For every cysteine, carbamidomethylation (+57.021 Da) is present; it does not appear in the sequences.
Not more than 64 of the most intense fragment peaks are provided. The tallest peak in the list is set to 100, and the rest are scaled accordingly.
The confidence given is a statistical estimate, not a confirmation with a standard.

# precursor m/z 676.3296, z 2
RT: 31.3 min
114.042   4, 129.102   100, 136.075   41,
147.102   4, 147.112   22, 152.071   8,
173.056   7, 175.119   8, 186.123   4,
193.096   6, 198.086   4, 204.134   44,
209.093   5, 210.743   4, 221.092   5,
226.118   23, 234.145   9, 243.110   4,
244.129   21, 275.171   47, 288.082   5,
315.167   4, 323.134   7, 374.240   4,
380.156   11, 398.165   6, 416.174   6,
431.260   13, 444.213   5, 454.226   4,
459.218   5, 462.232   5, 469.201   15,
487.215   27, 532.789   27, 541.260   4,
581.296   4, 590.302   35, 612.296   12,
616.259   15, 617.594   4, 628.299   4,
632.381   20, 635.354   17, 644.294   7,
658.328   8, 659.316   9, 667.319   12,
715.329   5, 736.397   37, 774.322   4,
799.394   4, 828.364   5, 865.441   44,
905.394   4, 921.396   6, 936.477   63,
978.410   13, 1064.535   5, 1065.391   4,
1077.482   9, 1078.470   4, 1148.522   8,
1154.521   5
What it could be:
#1 GDDKAETGFGVAGK: near certain
Modifications: none; Matched intensity: 70%; Cleavages seen: 12 of 13; Residues the ladder does not order: G1-D2
Fragment ions: 129.10 is y1-H2O, 147.11 is y1, 173.06 is b2, 186.12 is y2-H2O, 204.13 is y2, 244.13 is int. DK, 275.17 is y3, 288.08 is b3, 315.17 is int. DKA, 374.24 is y4, 398.17 is b4-H2O, 416.17 is b4, 431.26 is y5, 459.22 is a5, 469.20 is b5-H2O, 487.22 is b5, 532.79 is y11++, 581.30 is y12-H2O++, 590.30 is y12++, 616.26 is b6, 635.35 is y7, 667.32 is parent-H2O++, 736.40 is y8, 774.32 is b8, 865.44 is y9, 921.40 is b9, 936.48 is y10, 978.41 is b10, 1077.48 is b11, 1148.52 is b12

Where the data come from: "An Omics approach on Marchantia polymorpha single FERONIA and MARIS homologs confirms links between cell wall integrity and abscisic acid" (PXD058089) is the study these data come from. The sample was obtained from Marchantia polymorpha. Sample details: run type: fraction series; material: thallus with rhizoids; pooled conditions: Tak-1, Tak-2, Mpfer-1, Mpmri-1; extract: strong cation exchange fractionation; fraction: SCX fraction 5. Protease for the digest: trypsin. Tandem mass spectra were obtained on Q Exactive Plus by means of HCD fragmentation.